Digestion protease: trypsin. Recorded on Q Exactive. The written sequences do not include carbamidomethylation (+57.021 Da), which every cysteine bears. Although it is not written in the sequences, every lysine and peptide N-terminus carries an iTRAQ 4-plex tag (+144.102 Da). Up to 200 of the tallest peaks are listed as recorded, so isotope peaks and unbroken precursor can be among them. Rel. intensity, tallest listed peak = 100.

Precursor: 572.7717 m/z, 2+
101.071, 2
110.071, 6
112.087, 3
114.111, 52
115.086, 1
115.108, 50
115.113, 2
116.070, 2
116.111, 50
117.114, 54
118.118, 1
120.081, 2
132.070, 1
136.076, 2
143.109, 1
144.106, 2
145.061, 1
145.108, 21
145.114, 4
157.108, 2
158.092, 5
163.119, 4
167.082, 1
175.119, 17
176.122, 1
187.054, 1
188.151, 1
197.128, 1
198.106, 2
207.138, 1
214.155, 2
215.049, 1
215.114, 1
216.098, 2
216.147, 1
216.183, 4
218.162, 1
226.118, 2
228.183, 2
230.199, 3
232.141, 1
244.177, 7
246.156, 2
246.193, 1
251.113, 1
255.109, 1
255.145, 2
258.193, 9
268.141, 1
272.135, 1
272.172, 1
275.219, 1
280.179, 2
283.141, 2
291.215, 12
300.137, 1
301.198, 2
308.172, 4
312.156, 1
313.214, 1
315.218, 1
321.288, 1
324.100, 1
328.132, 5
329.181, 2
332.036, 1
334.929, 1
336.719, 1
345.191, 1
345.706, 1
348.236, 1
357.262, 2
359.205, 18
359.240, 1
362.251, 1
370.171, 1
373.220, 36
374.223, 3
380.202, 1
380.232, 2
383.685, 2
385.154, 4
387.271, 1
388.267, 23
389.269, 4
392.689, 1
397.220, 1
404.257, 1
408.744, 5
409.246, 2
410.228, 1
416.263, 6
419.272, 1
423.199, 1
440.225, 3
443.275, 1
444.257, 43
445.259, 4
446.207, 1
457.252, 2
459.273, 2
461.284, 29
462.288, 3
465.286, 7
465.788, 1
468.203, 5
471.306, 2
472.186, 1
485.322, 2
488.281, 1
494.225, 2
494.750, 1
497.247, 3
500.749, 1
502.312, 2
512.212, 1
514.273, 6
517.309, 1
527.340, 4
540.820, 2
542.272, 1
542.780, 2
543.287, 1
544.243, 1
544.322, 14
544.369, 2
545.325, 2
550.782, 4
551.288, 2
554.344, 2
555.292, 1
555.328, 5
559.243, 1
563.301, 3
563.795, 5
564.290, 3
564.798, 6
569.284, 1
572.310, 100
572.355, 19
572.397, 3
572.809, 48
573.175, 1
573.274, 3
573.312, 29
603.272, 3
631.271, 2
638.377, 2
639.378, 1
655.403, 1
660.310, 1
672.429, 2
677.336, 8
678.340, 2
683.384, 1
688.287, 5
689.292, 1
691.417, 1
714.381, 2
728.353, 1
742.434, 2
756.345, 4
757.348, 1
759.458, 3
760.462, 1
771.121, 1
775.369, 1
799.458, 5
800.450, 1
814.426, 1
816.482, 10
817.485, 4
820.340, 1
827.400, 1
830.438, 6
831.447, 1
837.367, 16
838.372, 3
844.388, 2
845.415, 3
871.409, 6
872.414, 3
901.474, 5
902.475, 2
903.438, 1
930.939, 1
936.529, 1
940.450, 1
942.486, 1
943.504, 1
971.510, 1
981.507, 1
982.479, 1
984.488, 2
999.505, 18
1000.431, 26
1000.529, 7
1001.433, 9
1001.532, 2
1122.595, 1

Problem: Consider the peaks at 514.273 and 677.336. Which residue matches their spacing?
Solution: Measured gap 163.063 versus residue mass 163.063: a match to tyrosine (Y).

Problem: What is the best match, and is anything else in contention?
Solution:
  YCYGPQGR (prob. 99%)

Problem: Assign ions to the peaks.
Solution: 175.119 y1 | 232.141 y2 | 457.252 y4 | 514.273 y5 | 677.336 y6 | 837.367 y7 | 308.172 b1 | 468.203 b2 | 631.271 b3 | 688.287 b4 | 157.108 y1-H2O | 158.092 y1-NH3 | 215.114 y2-NH3 | 440.225 y4-NH3 | 497.247 y5-NH3 | 660.310 y6-NH3 | 820.340 y7-NH3 | 280.179 a1 | 603.272 a3 | 101.071 imm. Q | 112.087 imm. R-NH3 | 136.076 imm. Y | 145.108 cleaved tag | 114.111 reporter | 115.108 reporter | 115.113 reporter | 116.111 reporter | 117.114 reporter | 118.118 reporter 13C | 176.122 y1 13C | 678.340 y6 13C | 689.292 b4 13C | 838.372 y7 13C

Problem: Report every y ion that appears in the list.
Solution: y1, y2, y4, y5, y6 and y7.